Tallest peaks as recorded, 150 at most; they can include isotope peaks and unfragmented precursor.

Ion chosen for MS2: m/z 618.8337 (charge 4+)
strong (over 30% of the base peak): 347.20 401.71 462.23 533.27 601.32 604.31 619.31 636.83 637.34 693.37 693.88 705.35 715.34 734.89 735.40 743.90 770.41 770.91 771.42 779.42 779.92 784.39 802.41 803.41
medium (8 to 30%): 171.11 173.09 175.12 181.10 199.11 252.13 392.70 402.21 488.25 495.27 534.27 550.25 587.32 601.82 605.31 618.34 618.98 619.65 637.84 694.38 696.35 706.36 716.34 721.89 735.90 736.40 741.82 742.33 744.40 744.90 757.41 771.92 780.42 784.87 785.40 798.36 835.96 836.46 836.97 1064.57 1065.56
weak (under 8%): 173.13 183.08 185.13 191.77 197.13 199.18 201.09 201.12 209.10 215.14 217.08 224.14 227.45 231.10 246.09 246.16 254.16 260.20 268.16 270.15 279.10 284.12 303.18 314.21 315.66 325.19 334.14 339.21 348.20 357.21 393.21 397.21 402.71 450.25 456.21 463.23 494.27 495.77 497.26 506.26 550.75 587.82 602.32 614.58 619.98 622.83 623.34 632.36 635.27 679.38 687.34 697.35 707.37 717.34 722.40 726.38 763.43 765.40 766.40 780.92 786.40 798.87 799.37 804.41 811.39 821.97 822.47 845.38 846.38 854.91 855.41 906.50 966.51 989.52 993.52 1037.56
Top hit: RPWQAGPLSAHALTALPTAADTAR 0.99
Mods: none | Mass error: +1.0 ppm | Explained intensity: 78% | Bond coverage: 19 of 23 | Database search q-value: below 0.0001 | Measured neutral mass: 2471.306 Da | Order not shown by the fragments: R1-P2, W3-G6
Peak assignments:
  175.12 y1 +R
  246.16 y2 +A
  347.20 y3 +T
  462.23 y4 +D
  533.27 y5 +A
  604.31 y6 +A
  705.35 y7 +T
  802.41 y8 +P
  401.71 y8++
  254.16 b2 +RP
  696.35 b6
  397.21 b7++ +P
  906.50 b8 +L
  993.52 b9 +S
  497.26 b9++
  1064.57 b10 +A
  601.32 b11++ +H
  636.83 b12++ +A
  693.37 b13++ +L
  743.90 b14++ +T
  779.42 b15++ +A
  835.96 b16++ +L
  687.34 y7-H2O
  784.39 y8-H2O
  392.70 y8-H2O++
  734.89 b14-H2O++
  770.41 b15-H2O++
  614.58 prec-NH3++++
  171.11 internal PT-CO
  173.09 internal TA
  173.13 internal LS-CO
  181.10 internal PT-H2O
  185.13 internal AL
  197.13 internal LT-H2O
  199.11 internal PT
  201.12 internal LS
  209.10 internal AH
  215.14 internal LT
  217.08 internal DT
  252.13 internal PTA-H2O
  268.16 internal GPL
  270.15 internal PTA
  339.21 internal AGPL
  357.21 internal ALTA
  456.21 internal PTAAD
  348.20 y3 isotope
  393.21 y8-H2O++ isotope
  402.21 y8++ isotope
  463.23 y4 isotope
  534.27 y5 isotope
  601.82 b11++ isotope
  602.32 b11++ 2nd isotope
  605.31 y6 isotope
  637.34 b12++ isotope
  637.84 b12++ 2nd isotope
  693.88 b13++ isotope
  694.38 b13++ 2nd isotope
  697.35 b6 isotope
  706.36 y7 isotope
  707.37 y7 2nd isotope
  735.40 b14-H2O++ isotope
  735.90 b14-H2O++ 2nd isotope
  736.40 b14-H2O++ 3rd isotope
  744.40 b14++ isotope
  744.90 b14++ 2nd isotope
  770.91 b15-H2O++ isotope
  771.42 b15-H2O++ 2nd isotope
  771.92 b15-H2O++ 3rd isotope
  779.92 b15++ isotope
  780.42 b15++ 2nd isotope
  780.92 b15++ 3rd isotope
  785.40 y8-H2O isotope
  786.40 y8-H2O 2nd isotope
  803.41 y8 isotope
  804.41 y8 2nd isotope
  836.46 b16++ isotope
  836.97 b16++ 2nd isotope
  1065.56 b10 isotope

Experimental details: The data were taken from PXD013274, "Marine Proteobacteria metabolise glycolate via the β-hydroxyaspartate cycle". The origin of the sample is Paracoccus denitrificans PD1222. Conditions of this sample: strain: PD1222; material: cells; time: mid-exponential phase; extract: SDS lysate, tryptic peptides (SP3). enzyme=trypsin. Data acquired on Q Exactive.